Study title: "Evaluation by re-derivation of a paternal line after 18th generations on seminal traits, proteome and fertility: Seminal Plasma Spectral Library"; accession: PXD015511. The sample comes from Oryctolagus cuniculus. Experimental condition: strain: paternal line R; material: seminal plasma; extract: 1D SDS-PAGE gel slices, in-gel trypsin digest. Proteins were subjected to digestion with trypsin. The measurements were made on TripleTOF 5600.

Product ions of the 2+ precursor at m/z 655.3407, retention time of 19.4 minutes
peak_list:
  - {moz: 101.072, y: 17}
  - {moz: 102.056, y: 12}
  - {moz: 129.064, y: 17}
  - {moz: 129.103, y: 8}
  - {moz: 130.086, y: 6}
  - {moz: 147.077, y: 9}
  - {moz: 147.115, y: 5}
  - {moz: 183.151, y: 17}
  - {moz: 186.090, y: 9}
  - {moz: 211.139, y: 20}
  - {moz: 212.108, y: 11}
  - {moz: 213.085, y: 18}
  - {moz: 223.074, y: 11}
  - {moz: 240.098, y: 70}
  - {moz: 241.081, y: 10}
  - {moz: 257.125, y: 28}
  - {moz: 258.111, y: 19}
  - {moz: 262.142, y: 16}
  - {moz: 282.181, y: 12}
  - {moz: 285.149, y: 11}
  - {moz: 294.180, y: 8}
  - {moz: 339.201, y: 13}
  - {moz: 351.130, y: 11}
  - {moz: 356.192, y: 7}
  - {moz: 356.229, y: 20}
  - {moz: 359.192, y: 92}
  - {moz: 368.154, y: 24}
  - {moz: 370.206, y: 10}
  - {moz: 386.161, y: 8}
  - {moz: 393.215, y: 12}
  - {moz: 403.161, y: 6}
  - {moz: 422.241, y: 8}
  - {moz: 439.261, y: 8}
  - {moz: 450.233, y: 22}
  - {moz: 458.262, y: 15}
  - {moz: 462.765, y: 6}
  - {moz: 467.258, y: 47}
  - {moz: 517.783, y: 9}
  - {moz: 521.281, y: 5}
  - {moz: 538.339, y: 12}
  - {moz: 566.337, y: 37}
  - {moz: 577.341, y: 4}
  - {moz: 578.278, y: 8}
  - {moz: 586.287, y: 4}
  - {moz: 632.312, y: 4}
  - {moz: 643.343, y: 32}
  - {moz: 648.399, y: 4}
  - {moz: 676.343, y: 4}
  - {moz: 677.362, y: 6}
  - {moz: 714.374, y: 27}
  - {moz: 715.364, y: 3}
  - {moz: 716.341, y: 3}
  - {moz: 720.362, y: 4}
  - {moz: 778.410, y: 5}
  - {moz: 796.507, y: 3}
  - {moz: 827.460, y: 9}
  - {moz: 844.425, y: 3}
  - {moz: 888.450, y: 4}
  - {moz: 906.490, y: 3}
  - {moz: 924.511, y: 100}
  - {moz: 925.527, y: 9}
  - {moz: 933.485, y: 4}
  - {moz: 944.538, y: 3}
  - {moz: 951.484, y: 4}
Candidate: EQQPLAGQVPDK (prob. 0.99)
Modified residues: none
Precursor mass error: -0.4 ppm
Measured neutral mass: 1308.667 Da
Assigned peaks: y9 at 924.511, y3 at 359.192, b2-H2O at 240.098, int QQPL at 467.258, y6 at 643.343, int QQ at 257.125, y7 at 714.374, b3-H2O at 368.154, b2 at 258.111, imm Q at 101.072, int AG at 129.064, y2 at 262.142, y4 at 458.262, int QPL at 339.201, a1 at 102.056, int PLA at 282.181, int LAGQ at 370.206, b2-NH3 at 241.081, y10-H2O++ at 517.783, y8 at 827.460, y1-H2O at 129.103, b3 at 386.161, int AGQV at 356.192, y1-NH3 at 130.086, y9++ at 462.765, y1 at 147.115, b9-H2O at 933.485, b9 at 951.484, y9-H2O at 906.490